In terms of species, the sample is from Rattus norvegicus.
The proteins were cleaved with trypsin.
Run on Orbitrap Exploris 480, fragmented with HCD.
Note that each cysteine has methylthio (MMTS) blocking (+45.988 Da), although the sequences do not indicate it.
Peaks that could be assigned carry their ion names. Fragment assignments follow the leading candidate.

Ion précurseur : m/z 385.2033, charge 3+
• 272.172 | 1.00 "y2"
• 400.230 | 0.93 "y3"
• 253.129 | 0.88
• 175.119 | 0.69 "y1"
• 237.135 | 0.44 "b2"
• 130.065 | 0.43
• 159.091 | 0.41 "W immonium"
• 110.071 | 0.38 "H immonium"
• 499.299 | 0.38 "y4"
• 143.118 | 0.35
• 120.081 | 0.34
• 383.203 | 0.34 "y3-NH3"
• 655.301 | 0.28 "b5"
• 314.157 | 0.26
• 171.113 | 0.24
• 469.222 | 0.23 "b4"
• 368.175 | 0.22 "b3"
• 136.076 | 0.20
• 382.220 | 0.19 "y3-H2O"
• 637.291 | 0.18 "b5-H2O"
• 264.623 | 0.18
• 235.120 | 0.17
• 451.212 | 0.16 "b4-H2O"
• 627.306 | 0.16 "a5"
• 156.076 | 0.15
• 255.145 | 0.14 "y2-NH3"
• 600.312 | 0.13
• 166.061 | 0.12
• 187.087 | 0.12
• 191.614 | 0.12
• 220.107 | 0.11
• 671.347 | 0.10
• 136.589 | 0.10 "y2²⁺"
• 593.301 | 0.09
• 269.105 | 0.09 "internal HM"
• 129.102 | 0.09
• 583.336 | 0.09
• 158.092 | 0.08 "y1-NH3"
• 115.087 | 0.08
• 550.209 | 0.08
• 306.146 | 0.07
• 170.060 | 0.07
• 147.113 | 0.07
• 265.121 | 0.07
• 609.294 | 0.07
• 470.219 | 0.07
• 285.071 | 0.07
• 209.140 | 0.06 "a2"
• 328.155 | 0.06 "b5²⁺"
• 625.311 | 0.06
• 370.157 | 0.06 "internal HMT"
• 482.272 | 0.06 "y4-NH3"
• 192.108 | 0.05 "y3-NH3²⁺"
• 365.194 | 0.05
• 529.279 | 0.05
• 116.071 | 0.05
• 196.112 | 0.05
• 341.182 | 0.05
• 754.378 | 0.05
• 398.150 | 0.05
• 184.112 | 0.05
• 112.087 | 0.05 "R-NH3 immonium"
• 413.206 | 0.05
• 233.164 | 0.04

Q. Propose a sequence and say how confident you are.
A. VHMTWVQPR
Estimated probability: 99%

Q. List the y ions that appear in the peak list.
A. y1, y2, y3 and y4.

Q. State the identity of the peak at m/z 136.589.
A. It is y2²⁺ at m/z 136.589: the last 2 residues (PR), charge 2+.

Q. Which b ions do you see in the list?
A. b2, b3, b4 and b5.